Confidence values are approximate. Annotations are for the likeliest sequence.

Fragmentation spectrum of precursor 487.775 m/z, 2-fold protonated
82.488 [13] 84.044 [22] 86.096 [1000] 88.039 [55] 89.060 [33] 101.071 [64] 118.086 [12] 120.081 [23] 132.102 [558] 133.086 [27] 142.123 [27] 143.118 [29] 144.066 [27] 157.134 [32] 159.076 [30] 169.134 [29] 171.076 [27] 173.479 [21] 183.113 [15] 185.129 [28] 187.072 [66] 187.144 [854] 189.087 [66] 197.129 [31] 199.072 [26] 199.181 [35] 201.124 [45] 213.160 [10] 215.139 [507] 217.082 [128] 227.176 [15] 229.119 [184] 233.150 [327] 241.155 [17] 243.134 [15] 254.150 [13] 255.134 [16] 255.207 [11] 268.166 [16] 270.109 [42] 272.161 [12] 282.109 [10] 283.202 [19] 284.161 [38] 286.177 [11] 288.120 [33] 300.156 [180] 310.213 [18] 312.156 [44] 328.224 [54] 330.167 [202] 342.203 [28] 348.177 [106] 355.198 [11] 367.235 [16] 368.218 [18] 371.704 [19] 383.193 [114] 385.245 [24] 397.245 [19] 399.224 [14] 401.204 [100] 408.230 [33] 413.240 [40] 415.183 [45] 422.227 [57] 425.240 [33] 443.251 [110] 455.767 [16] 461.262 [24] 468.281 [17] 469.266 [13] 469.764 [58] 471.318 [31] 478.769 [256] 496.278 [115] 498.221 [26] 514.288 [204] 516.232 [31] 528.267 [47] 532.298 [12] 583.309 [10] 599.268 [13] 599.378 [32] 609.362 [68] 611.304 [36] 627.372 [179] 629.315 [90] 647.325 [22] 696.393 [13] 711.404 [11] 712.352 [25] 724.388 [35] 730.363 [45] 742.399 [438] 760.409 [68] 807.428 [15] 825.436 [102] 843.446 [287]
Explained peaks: immonium L/I at 86.10 | immonium D at 88.04 | y1 at 132.10 | AL-CO internal at 157.13 | DA-CO internal at 159.08 | AL internal at 185.13 | DA internal at 187.07 | a2 at 187.14 | DT-CO internal at 189.09 | b2-H2O at 197.13 | DT-H2O internal at 199.07 | LI-CO internal at 199.18 | ID-CO internal at 201.12 | b2 at 215.14 | DT internal at 217.08 | LI internal at 227.18 | ID internal at 229.12 | y2 at 233.15 | IDA internal at 300.16 | b3-H2O at 310.21 | b3 at 328.22 | y3-H2O at 330.17 | LID internal at 342.20 | y3 at 348.18 | ALDT internal at 401.20 | LIDA internal at 413.24 | DALD internal at 415.18 | b4-H2O at 425.24 | b4 at 443.25 | y4 at 461.26 | precursor-H2O(2+) at 478.77 | b5-H2O at 496.28 | b5 at 514.29 | y5 at 532.30 | a6 at 599.38 | b6-H2O at 609.36 | b6 at 627.37 | y6-H2O at 629.32 | y6 at 647.33 | b7-H2O at 724.39 | b7 at 742.40 | y7 at 760.41 | b8-H2O at 825.44 | b8 at 843.45
Interpretation: TLIDALDTL [almost certain, 99%]
Molecular formula: C43H75N9O16; Calculated mass: 973.5332 Da; Intensity explained: 83%; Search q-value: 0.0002; From protein: ER degradation-enhancing alpha-mannosidase-like protein 2 (EDEM2, Q9BV94); Residues: 77-85; Species: Homo sapiens; Order not shown by the fragments: T1-L2

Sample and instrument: Derived from Homo sapiens. Conditions of this sample: run type: fraction series; strain: SK-N-MC expressing HLA-A*02:01; material: cells; health: Ewing sarcoma; treatment: interferon gamma; dose: 100 IU/mL; time: 24 h; extract: HLA class I peptides (bb7.2 immunoprecipitation); fraction: 3. Measurement was carried out with no protease digestion. Acquired on Orbitrap Fusion with HCD.